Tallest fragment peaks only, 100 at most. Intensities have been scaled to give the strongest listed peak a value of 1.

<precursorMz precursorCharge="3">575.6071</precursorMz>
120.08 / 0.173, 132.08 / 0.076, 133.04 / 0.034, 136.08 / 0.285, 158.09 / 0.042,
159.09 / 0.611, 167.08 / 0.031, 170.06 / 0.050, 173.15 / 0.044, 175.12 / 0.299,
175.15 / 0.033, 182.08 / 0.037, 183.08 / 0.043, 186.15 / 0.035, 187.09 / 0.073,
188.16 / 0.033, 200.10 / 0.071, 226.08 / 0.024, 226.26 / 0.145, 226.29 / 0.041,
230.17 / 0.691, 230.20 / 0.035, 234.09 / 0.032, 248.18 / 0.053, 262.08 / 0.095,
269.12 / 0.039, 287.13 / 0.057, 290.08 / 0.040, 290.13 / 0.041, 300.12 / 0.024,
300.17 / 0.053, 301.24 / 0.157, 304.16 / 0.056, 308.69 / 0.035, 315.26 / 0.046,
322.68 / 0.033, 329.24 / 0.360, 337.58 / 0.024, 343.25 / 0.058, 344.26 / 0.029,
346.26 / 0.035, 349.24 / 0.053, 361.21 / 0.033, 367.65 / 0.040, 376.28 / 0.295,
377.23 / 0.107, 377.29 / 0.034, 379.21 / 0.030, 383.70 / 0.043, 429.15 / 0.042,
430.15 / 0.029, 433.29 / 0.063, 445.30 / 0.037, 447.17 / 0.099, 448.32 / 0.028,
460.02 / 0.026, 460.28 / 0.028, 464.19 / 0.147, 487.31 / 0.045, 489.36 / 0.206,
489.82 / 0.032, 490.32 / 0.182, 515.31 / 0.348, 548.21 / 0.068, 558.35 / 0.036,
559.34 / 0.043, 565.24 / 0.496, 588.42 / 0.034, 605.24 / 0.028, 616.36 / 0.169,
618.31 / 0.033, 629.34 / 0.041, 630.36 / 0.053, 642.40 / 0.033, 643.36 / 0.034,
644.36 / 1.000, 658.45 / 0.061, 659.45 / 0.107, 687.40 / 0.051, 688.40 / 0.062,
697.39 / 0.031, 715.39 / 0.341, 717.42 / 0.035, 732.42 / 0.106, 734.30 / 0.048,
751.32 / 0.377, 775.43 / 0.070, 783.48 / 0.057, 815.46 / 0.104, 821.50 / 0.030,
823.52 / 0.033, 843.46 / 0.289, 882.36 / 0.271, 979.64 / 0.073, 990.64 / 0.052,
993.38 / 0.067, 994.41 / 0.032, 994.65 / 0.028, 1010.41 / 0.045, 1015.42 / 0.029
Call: (+229.16)-VWEAQMWTC(+57.02)ER (prob. 0.99)
Precursor error: -1.1 ppm; Intensity explained: 61%; Bonds covered: 10 of 10; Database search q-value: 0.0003; Organism: Homo sapiens; Residues the ladder does not order: none
Fragment annotation:
175.12  y_1
304.16  y_2
464.19  y_3
565.24  y_4
751.32  y_5
882.36  y_6
329.24  b_1
515.31  b_2
644.36  b_3
715.39  b_4
843.46  b_5
158.09  y_1-NH3
287.13  y_2-NH3
447.17  y_3-NH3
548.21  y_4-NH3
734.30  y_5-NH3
367.65  y_5-NH3 2+
993.38  y_7-NH3
697.39  b_4-H2O
301.24  a_1
616.36  a_3
687.40  a_4
815.46  a_5
200.10  int. AQ
234.09  int. TC(+57.02)-CO
262.08  int. TC(+57.02)
290.08  int. C(+57.02)E
133.04  imm C(cam)
159.09  imm W
230.17  cleaved tag

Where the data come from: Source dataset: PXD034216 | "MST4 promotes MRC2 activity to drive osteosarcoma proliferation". Sample: Homo sapiens. The protease used was trypsin. How were the spectra acquired? On Orbitrap Fusion, using HCD.